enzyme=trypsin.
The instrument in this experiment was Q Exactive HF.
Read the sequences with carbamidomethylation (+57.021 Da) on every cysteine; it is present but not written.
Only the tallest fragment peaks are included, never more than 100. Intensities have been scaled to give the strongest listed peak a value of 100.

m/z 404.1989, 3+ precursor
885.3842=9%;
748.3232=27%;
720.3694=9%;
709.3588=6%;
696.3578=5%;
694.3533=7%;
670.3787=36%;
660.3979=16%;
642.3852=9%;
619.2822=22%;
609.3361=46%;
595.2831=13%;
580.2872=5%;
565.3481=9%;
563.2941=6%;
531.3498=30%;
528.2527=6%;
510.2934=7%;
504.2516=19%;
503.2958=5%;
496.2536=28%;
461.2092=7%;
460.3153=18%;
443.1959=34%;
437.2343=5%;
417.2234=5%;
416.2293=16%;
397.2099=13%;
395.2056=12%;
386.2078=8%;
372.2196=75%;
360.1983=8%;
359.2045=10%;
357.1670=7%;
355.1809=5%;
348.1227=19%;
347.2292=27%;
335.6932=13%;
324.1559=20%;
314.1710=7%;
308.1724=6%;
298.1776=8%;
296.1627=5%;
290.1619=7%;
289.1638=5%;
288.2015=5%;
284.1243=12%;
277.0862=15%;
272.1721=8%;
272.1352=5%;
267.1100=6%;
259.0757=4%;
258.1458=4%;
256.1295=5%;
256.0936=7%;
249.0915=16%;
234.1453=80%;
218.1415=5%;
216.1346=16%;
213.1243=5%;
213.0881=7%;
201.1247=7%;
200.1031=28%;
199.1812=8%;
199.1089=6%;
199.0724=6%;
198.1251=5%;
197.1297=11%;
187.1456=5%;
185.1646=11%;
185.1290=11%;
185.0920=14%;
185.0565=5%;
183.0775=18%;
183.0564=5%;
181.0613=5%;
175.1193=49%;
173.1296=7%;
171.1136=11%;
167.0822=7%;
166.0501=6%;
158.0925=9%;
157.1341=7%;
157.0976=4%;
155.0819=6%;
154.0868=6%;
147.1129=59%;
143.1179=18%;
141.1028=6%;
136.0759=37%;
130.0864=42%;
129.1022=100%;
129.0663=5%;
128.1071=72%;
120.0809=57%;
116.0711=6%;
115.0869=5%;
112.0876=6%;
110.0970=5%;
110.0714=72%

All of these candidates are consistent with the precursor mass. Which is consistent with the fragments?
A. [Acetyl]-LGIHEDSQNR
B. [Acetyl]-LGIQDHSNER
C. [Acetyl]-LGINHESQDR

It is A, [Acetyl]-LGIHEDSQNR.

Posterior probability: 85%
Annotated peaks: a1 at 128.1071, imm(H) at 110.0714, y1 at 175.1193, y7^2 at 443.1959, y6 at 748.3232, y5 at 619.2822, y4 at 504.2516, a2 at 185.1290, y7 at 885.3842, y1-NH3 at 158.0925, y9^2 at 528.2527, imm(R-NH3) at 112.0876, int. GIH at 308.1724, y2 at 289.1638, b2 at 213.1243, y2-NH3 at 272.1352, y3 at 417.2234